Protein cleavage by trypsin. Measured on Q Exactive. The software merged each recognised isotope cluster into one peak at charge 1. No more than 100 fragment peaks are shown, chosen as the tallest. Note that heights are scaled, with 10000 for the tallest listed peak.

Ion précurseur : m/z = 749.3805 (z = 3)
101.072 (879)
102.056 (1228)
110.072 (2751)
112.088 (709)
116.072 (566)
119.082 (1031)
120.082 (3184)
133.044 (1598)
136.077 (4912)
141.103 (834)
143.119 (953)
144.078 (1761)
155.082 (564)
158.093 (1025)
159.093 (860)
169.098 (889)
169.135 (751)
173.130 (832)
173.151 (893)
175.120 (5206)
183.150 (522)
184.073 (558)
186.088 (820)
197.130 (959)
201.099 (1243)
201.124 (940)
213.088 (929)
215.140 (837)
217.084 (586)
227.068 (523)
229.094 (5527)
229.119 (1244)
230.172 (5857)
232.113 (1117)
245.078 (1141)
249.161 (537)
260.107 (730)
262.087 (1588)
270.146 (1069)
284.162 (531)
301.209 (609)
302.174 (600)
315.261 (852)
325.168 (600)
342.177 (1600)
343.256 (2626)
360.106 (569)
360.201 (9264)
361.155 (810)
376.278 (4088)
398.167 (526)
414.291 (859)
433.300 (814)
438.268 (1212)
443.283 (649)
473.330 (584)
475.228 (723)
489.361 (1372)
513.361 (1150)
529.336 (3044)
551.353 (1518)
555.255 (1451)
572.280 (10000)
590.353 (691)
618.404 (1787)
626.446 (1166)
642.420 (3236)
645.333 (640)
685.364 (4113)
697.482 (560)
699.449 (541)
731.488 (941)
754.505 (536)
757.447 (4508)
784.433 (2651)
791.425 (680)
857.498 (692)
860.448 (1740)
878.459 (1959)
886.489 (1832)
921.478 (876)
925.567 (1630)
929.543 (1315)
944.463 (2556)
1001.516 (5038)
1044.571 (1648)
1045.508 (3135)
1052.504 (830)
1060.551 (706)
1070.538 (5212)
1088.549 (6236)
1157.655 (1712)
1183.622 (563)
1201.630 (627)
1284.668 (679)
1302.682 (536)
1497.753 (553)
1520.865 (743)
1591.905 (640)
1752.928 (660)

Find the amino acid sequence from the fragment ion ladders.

The uncharged mass of the precursor at m/z 749.3805 (3+) is 2245.120 Da.

The y ladder begins at 19.018 (water plus a proton) and is read from the C-terminus:
y1 175.120: +156.102 = R
y3 360.201: +185.081 = maybe A + N, or G + Q; order not shown
y4 475.228: +115.027 = D
y5 572.280: +97.052 = P
y6 685.364: +113.084 = L/I
y7 784.433: +99.069 = V
y8 944.463: +160.030 = C(+57.02)
y9 1045.508: +101.045 = T
Step from the final y ion to the whole peptide (MH+): 1200.62 = a stretch of undetermined residues

Reading from the N-terminal end, the b series starts at a proton (1.007):
b1 343.256: +342.249 = L/I with the terminal +229.16
b2 529.336: +186.080 = W
b3 642.420: +113.084 = L/I
b4 757.447: +115.027 = D
b5 886.489: +129.042 = E
b6 1001.516: +115.027 = D
b7 1088.549: +87.033 = S
b8 1201.630: +113.081 = L/I
b9 1302.682: +101.052 = T

Reading, N- to C-terminus: (+229.16)-LWLDEDSLTC(+57.02)VLPD[185.081]R (unresolved stretches are given as masses). Any L could be I.

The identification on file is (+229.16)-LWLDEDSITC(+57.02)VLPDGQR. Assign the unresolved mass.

Gap 185.081 -> GQ (185.080)
The whole peptide comes to 2245.125 Da, against 2245.120 measured.

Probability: 0.99
Peaks accounted for: imm Q (101.072), imm E (102.056), imm R-17 (112.088), imm C(cam) (133.044), y1-17 (158.093), imm W (159.093), int(SI-28) (173.130), y1 (175.120), int(GQ) (186.088), int(IT-18) (197.130), int(SI) (201.124), int(PD) (213.088), int(IT) (215.140), int(DE-28) (217.084), int(DE-18) (227.068), int(LD) (229.119), whole tag (230.172), int(C(+57.02)V-28) (232.113), int(DE) (245.078), int(C(+57.02)V) (260.107), int(TC(+57.02)) (262.087), int(SIT-18) (284.162), int(SIT) (302.174), a1 (315.261), b1 (343.256), int(DED) (360.106), y3 (360.201), int(TC(+57.02)V) (361.155), int(PDGQ) (398.167), y4 (475.228), b2 (529.336), y5-17 (555.255), y5 (572.280), b3 (642.420), y6 (685.364), b4 (757.447), y7 (784.433), b5 (886.489), y8 (944.463), b6 (1001.516), y9 (1045.508), a7 (1060.551), b7-18 (1070.538), b7 (1088.549), b8-18 (1183.622), b8 (1201.630), b9-18 (1284.668), b9 (1302.682)